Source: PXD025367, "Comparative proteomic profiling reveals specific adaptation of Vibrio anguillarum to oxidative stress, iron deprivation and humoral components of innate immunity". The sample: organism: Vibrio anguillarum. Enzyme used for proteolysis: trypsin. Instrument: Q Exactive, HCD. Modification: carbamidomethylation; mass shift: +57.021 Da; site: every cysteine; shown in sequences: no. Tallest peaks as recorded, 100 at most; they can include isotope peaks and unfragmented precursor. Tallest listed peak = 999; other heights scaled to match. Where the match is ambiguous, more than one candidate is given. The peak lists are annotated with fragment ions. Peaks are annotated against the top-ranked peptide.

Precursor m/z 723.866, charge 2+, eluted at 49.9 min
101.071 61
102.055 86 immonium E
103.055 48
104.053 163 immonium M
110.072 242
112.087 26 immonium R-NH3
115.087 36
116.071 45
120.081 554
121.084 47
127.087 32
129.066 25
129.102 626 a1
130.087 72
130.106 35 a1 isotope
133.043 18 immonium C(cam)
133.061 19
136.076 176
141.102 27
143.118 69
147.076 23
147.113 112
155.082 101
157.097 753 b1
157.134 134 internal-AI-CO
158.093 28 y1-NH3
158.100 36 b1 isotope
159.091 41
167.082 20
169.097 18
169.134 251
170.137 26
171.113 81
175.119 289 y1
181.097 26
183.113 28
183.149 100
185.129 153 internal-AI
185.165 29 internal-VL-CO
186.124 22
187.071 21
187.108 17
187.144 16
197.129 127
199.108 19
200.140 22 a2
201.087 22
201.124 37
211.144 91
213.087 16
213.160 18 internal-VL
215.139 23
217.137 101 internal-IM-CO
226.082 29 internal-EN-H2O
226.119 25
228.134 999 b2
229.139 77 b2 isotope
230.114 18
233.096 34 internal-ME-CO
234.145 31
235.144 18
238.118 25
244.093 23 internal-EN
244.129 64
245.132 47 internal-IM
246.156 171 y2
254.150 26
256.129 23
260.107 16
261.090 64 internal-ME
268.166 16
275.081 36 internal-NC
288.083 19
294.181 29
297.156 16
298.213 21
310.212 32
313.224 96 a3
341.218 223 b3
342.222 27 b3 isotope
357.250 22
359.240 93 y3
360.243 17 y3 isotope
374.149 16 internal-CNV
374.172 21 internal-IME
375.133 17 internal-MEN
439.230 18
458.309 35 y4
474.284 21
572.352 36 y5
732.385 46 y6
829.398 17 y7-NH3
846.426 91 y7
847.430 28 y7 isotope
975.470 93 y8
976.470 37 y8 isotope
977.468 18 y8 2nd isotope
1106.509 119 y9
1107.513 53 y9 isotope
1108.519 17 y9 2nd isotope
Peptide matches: {"(+43.01)-LAIMENCNVLAR": "high, 90%"}
Modified residues: carbamylation on the N-terminus | Calculated monoisotopic mass: 1445.7119 Da | Cleavages seen: 11 of 11 | Measured neutral mass: 1445.717 Da | Order not fixed by the main ion series: none